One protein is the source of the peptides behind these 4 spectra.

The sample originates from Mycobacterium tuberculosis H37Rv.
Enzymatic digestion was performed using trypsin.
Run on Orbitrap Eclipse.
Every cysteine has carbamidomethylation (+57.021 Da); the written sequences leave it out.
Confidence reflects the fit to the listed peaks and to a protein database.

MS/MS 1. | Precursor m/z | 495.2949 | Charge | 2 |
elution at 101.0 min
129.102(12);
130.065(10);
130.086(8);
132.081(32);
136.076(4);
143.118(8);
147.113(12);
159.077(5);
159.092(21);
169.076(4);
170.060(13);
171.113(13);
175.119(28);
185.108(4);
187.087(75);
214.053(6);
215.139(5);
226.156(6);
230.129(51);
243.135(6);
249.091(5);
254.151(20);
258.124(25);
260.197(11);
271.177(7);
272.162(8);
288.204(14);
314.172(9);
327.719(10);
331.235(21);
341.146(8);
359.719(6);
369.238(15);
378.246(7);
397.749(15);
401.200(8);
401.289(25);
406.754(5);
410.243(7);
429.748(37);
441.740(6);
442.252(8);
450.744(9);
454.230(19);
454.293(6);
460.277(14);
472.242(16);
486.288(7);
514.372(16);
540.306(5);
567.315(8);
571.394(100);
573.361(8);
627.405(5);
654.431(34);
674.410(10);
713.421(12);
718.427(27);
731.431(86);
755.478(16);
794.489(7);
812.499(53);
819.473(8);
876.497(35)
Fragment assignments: 175.119 [y1] | 288.204 [y2] | 401.289 [y3] | 514.372 [y4] | 571.394 [y5] | 718.427 [y6] | 359.719 [y6 2+] | 819.473 [y7] | 410.243 [y7 2+] | 876.497 [y8] | 171.113 [b2] | 272.162 [b3] | 271.177 [y2-NH3] | 654.431 [y6-CH4SO] | 327.719 [y6-CH4SO 2+] | 755.478 [y7-CH4SO] | 378.246 [y7-CH4SO 2+] | 812.499 [y8-CH4SO] | 429.748 [y8-H2O 2+] | 254.151 [b3-H2O] | 143.118 [a2] | 486.288 [p-H2O 2+]
ID: LGTM[+15.9949]GLILR (very strong)
Probable co-eluting peptide: AWGTIEALK, charge 2, m/z 494.78; its peaks: 147.113 [y1] | 258.124 [b2] | 260.197 [y2] | 331.235 [y3] | 460.277 [y4] | 573.361 [y5] | 674.410 [y6] | 731.431 [y7]

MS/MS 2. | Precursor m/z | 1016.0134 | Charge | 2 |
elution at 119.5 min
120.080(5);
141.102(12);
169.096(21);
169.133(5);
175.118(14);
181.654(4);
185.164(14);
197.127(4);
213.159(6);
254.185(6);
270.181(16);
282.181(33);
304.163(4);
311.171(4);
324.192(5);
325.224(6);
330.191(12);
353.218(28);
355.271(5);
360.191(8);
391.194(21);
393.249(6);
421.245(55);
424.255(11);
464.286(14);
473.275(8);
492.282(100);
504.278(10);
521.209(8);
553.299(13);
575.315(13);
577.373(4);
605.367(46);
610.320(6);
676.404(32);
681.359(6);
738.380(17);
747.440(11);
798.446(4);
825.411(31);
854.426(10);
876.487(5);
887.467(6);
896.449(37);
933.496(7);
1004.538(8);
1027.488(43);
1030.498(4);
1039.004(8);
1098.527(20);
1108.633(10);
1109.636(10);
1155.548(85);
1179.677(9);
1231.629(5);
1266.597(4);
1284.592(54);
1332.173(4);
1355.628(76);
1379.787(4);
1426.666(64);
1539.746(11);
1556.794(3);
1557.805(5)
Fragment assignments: 175.118 [y1] | 304.163 [y2] | 391.194 [y3] | 504.278 [y4] | 575.315 [y5] | 738.380 [y6] | 825.411 [y7] | 896.449 [y8] | 1027.488 [y9] | 1098.527 [y10] | 1155.548 [y11] | 1284.592 [y12] | 1355.628 [y13] | 1426.666 [y14] | 1539.746 [y15] | 854.426 [y17 2+] | 324.192 [b3] | 421.245 [b4] | 492.282 [b5] | 605.367 [b6] | 676.404 [b7] | 747.440 [b8] | 876.487 [b9] | 1004.538 [b11] | 393.249 [a4] | 464.286 [a5] | 577.373 [a6] | 141.102 [int(PA-CO)] | 169.096 [int(PA)] | 185.164 [int(VL-CO)] | 213.159 [int(VL)] | 282.181 [int(LPA)] | 353.218 [int(PALA)] | 424.255 [int(PALAA)] | 553.299 [int(PALAAE)]
ID: [-17.0265]-QVLPALAAEGAMASYALSER (very strong)

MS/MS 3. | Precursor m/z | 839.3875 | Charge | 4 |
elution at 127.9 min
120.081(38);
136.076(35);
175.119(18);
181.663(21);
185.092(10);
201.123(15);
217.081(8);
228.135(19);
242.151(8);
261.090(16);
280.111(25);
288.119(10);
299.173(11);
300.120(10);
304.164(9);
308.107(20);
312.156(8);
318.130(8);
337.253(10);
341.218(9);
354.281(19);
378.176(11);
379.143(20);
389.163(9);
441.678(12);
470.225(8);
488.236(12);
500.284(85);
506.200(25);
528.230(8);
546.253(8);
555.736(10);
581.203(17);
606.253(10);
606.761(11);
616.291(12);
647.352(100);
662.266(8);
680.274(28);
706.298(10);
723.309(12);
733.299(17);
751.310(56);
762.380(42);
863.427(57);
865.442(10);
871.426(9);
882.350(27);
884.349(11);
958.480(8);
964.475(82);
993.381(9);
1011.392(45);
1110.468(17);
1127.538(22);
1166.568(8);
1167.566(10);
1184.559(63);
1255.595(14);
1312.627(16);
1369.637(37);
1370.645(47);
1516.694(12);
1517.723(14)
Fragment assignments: 175.119 [y1] | 304.164 [y2] | 500.284 [y4] | 647.352 [y5] | 762.380 [y6] | 863.427 [y7] | 964.475 [y8] | 1127.538 [y9] | 1184.559 [y10] | 1255.595 [y11] | 1312.627 [y12] | 1369.637 [y13] | 308.107 [b2] | 379.143 [b3] | 581.203 [b5] | 680.274 [b6] | 751.310 [b7] | 882.350 [b8] | 1011.392 [b9] | 1110.468 [b10] | 662.266 [b6-H2O] | 733.299 [b7-H2O] | 993.381 [b9-H2O] | 280.111 [a2] | 723.309 [a7] | 201.123 [int(VT)] | 217.081 [int(TD)] | 228.135 [int(VQ)] | 242.151 [int(QL)] | 261.090 [int(ME)] | 288.119 [int(TDA)] | 299.173 [int(AVQ)] | 300.120 [int(TTD-H2O)] | 318.130 [int(TTD)] | 341.218 [int(VQL)] | 120.081 [imm. F] | 136.076 [imm. Y] | 1370.645 [y13 M+1]
ID: CFASDVAMEVTTDAVQLFGGAGYTTDFPVER (very strong)

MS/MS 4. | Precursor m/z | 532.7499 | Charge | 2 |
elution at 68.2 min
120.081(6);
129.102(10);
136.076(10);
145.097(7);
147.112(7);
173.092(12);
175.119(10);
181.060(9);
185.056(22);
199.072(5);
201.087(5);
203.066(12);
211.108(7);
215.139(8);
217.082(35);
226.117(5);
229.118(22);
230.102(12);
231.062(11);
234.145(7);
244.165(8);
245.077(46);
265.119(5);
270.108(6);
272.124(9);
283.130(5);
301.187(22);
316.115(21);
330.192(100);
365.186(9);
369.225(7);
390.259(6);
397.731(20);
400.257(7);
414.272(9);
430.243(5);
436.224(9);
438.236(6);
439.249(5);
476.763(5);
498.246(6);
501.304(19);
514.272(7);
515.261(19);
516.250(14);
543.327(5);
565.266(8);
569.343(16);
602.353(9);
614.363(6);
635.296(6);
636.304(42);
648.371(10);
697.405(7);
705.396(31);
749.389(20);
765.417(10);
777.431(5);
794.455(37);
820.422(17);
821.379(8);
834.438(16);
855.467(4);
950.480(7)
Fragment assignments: 147.112 [y1] | 244.165 [y2] | 301.187 [y3] | 400.257 [y4] | 501.304 [y5] | 648.371 [y6] | 705.396 [y7] | 834.438 [y8] | 231.062 [b2] | 129.102 [y1-H2O] | 203.066 [a2] | 120.081 [imm. F]
ID: DDEGFTVGPK (very strong)
Probable co-eluting peptide: ATDYALTPGR, charge 2, m/z 532.77; its peaks: 173.092 [b2] | 175.119 [y1] | 430.243 [y4] | 543.327 [y5] | 614.363 [y6] | 777.431 [y7]

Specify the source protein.
Probable acyl-CoA dehydrogenase FadE25 (fadE25, P9WQG1).

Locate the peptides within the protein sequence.
LGTMGLILR (102-110), QVLPALAAEGAMASYALSER (118-137), DDEGFTVGPK (198-207), CFASDVAMEVTTDAVQLFGGAGYTTDFPVER (331-361).

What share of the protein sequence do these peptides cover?
The peptides cover 70 of the 389 residues, i.e. 18%.